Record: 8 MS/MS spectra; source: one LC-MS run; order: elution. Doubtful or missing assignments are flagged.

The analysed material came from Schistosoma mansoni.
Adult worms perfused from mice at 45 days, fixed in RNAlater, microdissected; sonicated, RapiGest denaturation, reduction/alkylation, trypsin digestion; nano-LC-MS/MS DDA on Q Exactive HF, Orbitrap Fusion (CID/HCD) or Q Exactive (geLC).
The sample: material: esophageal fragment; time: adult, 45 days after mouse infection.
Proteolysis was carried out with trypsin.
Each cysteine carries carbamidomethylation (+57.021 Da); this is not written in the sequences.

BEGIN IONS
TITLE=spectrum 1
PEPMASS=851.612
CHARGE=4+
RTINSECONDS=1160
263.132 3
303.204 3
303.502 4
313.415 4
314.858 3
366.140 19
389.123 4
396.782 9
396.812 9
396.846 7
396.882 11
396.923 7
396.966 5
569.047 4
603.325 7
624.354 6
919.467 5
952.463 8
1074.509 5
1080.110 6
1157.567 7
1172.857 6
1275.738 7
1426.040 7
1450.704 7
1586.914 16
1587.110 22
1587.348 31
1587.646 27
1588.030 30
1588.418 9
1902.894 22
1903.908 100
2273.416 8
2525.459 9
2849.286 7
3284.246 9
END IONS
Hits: no reliable match

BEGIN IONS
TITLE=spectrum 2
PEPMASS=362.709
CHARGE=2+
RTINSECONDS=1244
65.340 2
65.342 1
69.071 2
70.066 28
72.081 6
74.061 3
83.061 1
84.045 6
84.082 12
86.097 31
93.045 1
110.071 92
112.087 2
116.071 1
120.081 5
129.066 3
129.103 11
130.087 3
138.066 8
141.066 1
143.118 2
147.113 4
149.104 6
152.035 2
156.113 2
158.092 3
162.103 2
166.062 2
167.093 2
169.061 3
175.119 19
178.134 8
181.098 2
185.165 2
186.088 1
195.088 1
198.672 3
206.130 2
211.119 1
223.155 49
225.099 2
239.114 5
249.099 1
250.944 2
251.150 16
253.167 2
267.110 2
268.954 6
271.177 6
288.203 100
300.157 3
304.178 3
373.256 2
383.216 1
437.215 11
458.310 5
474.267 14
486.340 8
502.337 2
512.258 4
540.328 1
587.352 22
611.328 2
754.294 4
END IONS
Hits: no confident match

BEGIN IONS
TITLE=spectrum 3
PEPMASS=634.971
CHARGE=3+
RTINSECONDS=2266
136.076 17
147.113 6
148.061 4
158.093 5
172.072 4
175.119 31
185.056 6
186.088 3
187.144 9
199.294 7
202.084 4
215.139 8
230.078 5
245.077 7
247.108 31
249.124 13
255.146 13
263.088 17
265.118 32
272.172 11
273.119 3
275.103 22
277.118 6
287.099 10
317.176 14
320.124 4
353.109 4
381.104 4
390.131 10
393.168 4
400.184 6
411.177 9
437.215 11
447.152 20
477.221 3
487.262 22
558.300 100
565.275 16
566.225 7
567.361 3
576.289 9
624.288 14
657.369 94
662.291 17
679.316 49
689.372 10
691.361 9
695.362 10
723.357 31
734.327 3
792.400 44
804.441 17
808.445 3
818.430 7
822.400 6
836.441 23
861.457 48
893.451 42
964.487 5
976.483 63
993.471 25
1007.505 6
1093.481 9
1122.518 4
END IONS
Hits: unknown
Several fragments fit a peptide of similar m/z: FPGHGQVLGNDE, charge 2, m/z 635.30; its peaks: 148.061 [y1], 263.088 [y2], 624.288 [b6], 723.357 [b7], 836.441 [b8], 1007.505 [b10], 1122.518 [y11]

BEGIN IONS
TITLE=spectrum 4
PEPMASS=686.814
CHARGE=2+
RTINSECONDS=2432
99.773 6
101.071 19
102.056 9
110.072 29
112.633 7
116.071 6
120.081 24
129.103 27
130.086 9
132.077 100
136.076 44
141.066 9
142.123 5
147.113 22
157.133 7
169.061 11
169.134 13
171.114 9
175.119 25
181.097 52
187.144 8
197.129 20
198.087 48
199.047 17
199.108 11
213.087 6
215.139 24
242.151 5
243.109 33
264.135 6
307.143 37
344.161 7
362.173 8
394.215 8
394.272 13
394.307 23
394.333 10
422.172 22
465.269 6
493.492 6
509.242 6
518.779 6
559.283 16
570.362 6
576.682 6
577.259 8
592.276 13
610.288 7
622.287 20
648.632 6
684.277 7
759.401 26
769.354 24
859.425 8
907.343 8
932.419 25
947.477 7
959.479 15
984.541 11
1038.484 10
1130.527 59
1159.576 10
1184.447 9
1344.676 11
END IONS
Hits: none found

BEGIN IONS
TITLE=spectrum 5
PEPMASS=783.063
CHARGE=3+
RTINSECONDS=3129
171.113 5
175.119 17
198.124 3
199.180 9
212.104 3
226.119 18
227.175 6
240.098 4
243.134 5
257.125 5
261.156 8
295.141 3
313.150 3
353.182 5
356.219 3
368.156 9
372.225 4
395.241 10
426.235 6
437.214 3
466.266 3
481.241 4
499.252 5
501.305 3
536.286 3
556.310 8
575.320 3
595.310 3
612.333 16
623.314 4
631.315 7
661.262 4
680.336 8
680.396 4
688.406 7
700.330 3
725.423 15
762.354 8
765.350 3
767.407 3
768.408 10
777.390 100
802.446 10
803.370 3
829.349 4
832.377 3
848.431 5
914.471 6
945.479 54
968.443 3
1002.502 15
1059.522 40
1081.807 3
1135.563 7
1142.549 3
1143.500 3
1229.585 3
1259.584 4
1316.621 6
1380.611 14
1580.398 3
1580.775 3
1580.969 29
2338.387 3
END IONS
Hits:
- QLVAGFSSYMKPPNFGEYRR 0.40
Fragment matches: 175.119 [y1], 680.336 [y5], 1135.563 [y9], 623.314 [y4], 968.443 [y16(2+)]

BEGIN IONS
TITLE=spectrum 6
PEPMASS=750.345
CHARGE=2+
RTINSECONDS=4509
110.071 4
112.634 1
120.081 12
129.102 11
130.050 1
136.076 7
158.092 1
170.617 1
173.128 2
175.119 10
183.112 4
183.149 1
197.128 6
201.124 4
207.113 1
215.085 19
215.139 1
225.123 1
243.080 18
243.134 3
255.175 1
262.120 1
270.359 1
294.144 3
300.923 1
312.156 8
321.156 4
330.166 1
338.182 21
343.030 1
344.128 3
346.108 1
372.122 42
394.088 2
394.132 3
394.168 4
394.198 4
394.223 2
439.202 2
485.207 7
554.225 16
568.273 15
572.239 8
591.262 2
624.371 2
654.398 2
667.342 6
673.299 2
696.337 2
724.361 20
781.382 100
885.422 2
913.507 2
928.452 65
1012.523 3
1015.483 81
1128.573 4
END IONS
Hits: none found

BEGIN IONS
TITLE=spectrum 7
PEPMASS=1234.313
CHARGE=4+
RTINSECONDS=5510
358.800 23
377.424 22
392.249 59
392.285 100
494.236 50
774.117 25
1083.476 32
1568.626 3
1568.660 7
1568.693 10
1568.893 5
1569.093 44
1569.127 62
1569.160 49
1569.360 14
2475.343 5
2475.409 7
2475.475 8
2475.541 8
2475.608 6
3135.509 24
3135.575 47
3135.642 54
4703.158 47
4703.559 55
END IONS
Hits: not identified

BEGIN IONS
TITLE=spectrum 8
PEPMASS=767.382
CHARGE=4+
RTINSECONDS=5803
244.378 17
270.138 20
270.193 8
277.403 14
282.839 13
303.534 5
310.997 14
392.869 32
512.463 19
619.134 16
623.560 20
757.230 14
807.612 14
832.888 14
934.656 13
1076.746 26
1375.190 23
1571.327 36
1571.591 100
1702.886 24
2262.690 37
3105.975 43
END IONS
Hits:
- LSYRVYAGHEIISINANDRDADQFNGK 0.60
Fragment matches: 392.869 [b10(3+)], 1375.190 [b24(2+)], 832.888 [y15(2+)]